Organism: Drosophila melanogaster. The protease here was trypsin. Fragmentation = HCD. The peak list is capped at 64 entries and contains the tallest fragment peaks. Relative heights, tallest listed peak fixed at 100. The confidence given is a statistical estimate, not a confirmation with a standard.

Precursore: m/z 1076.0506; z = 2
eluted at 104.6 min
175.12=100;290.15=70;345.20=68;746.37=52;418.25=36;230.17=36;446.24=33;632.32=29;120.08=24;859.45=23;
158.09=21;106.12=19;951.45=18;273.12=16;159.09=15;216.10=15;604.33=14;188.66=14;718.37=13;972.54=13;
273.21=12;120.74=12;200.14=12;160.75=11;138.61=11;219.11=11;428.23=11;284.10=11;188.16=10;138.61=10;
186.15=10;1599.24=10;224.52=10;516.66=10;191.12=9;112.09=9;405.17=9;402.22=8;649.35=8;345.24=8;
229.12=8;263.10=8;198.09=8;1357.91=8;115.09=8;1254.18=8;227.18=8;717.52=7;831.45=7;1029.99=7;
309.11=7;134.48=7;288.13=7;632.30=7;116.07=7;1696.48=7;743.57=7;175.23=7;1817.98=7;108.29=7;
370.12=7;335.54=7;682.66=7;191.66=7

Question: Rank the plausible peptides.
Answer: (tmt)-DTWNLLLDFATNIDDR
Conf.: very high, 99%

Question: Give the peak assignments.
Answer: y1 (175.12); y2 (290.15); b1 (345.20); b4 (746.37); a2 (418.25); tag ion (230.17); b2 (446.24); b3 (632.32); Imm-F (120.08); b5 (859.45); y1-NH3 (158.09); y8 (951.45); y2-NH3 (273.12); Imm-W (159.09); int TN (216.10); a3 (604.33); a4 (718.37); b6 (972.54); int FA (219.11); b2-H2O (428.23); int FA-CO (191.12); Imm-R-NH3 (112.09); y3 (405.17); int LD (229.12); int DF (263.10); int TN-H2O (198.09); int LL (227.18); a5 (831.45); int TW (288.13); y5 (632.30)

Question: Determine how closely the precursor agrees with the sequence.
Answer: Theory gives m/z 1076.0496; the error is then +0.9 ppm.

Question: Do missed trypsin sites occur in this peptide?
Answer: None.